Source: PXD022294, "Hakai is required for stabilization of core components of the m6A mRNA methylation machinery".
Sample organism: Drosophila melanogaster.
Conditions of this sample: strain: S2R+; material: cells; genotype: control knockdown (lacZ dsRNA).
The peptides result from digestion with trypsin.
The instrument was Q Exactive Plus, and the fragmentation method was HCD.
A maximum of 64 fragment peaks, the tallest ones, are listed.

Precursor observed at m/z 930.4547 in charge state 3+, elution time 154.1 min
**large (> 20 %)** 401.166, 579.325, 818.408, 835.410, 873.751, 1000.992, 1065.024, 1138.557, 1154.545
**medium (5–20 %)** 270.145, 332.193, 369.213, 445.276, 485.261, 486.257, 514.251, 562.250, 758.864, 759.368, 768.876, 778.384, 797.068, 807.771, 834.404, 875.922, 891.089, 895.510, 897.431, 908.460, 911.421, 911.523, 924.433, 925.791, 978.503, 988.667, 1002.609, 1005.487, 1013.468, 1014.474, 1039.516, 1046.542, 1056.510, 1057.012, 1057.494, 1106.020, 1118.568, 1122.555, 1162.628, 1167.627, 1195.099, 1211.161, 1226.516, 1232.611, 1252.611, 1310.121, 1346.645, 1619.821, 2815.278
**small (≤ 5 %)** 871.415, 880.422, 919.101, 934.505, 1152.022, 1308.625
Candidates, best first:
#1 VADDIFQHIDVREEGKENDFSLGR	0.90
Molecular formula: C120H185N35O42
Share of listed intensity explained: 61%
Bond coverage: 12 of 23
Residues whose order the peaks leave open: H8-I9, R12-E14, G15-D19, F20-R24
Ions assigned:
579.325,y5+
1122.555,y10+
768.876,y13++
818.408,y14++
875.922,y15++
1000.992,y17++
1065.024,y18++
1138.557,y19++
1195.099,y20++
1252.611,y21++
835.410,y21+++
1310.121,y22++
873.751,y22+++
897.431,y23+++
401.166,b4+
514.251,b5+
1039.516,b9+
1154.545,b10+
834.404,b14++
1106.020,b19++
1056.510,y18-NH3++
486.257,a5+
1057.012,y18-NH3++ isotope